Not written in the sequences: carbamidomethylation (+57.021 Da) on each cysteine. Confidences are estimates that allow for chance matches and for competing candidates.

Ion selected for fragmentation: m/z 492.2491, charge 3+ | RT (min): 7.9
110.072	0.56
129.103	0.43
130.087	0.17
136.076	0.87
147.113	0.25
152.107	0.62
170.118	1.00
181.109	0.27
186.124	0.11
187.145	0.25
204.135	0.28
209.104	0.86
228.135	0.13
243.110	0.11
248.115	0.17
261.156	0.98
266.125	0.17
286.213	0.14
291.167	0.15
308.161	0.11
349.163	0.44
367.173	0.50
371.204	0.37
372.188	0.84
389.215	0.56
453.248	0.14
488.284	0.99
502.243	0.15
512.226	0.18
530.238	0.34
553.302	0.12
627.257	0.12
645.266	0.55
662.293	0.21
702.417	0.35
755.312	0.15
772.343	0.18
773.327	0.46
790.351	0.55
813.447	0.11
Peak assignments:
488.284,y5
261.156,y3
136.076,imm. Y
209.104,b2
372.188,y4-NH3
389.215,y4
110.072,imm. H
645.266,b6
367.173,b4
773.327,b7
349.163,b4-H2O
129.103,y1-H2O
371.204,y4-H2O
702.417,y6
530.238,b5
204.135,y2
181.109,a2
147.113,y1
512.226,b5-H2O
266.125,b3
130.087,y1-NH3
248.115,b3-H2O
755.312,b7-H2O
502.243,a5
228.135,int. VQ
627.257,b6-H2O
243.110,int. QGG
813.447,y7-NH3
186.124,y2-H2O
Top hit: HAGTYDQK(hib)VQGGK 0.90
Elemental formula: C63H99N19O22 | Precursor mass error: +2.9 ppm | Explained intensity: 77% | Backbone bonds with an ion: 11 of 12 | Residues the ladder does not order: H1-A2

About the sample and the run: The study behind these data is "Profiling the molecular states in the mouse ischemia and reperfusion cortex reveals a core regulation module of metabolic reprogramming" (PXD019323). Sample origin: Mus musculus. Brain tissue lysed in 8 M urea, reduced, alkylated, trypsin digested; lactylpeptides enriched with pan anti-lactyllysine antibody beads; nanoLC (EASY-nLC 1000, 15 cm C18) on Q Exactive Plus, DDA top 12. The digestion used trypsin. How were the spectra acquired? On Q Exactive Plus, using HCD.